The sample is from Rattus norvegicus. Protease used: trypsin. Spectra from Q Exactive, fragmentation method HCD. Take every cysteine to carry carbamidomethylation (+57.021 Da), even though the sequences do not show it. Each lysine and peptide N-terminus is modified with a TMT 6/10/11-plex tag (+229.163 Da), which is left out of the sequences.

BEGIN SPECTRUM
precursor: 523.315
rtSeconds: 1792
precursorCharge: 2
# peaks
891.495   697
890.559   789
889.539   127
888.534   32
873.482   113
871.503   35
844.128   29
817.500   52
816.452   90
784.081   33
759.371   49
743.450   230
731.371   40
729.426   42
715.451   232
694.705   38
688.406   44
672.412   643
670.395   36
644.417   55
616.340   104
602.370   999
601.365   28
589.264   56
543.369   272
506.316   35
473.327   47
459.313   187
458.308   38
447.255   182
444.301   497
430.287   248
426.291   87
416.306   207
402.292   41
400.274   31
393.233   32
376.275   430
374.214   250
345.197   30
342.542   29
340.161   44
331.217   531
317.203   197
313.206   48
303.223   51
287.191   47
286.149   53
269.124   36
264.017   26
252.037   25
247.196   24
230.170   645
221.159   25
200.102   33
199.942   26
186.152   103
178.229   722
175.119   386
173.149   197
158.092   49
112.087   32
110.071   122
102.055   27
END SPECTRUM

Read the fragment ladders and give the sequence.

Since the precursor at m/z 523.315 has charge 2+, its neutral mass is 1044.615 Da.

Reading the y ions from the C-terminus, with water plus a proton (19.018) as the start:
y1 175.119: +156.101 = R
y3 374.214: +199.095 = a gap that could be A + Q
y5 616.340: +242.126 = a gap that could be E + L/I
y6 729.426: +113.086 = L/I
Last y ion to MH+: 316.20 = S with the terminal +229.16

Reading the b ions from the N-terminus, with a proton (1.007) as the start:
b1 317.203: +316.196 = S with the terminal +229.16
b2 430.287: +113.084 = L/I
b3 543.369: +113.082 = L/I
b4 672.412: +129.043 = E
b5 743.450: +71.038 = A
b6 871.503: +128.053 = Q
From: last b ion; to: whole peptide (MH+ - H2O); difference: 156.11 = R

For the matched peptide, SLLEAQR, the calculated mass is 1044.613 Da. The mass differences alone cannot distinguish L from I.

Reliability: 98%
Marked peaks: 230.170 is whole tag; 672.412 is b4; 175.119 is y1; 543.369 is b3; 374.214 is y3; 430.287 is b2; 715.451 is a5; 743.450 is b5; 317.203 is b1; 616.340 is y5; 644.417 is a4; 286.149 is y2-17; 158.092 is y1-17; 729.426 is y6; 402.292 is a2; 871.503 is b6; 112.087 is imm(R-17); 102.055 is imm(E)